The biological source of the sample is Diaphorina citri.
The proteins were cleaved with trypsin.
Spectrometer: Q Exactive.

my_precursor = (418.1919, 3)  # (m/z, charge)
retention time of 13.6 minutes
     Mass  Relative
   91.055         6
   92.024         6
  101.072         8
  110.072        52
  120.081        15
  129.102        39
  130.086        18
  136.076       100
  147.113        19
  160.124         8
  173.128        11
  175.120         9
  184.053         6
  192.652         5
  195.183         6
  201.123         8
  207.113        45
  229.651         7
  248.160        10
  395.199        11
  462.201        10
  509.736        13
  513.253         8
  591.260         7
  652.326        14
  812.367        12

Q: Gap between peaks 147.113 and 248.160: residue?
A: Observed difference: 101.047. Matching residue: threonine (T). Residue mass: 101.048.

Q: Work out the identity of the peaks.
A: y(1) (147.113); y(2) (248.160); y(6) (652.326); y(7)++ (395.199); y(9)++ (509.736); y(10)++ (591.260); y(1)-H2O (129.102); y(1)-NH3 (130.086); a(2) (207.113); imm. H (110.072); imm. F (120.081); imm. Y (136.076)

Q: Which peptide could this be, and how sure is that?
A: {"AYNDHGEAFTK": "secure, 99%"}

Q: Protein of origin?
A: LOW QUALITY PROTEIN: titin (LOC103524768, A0A3Q0IN52), residues 3930 to 3940.

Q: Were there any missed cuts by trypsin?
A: Zero.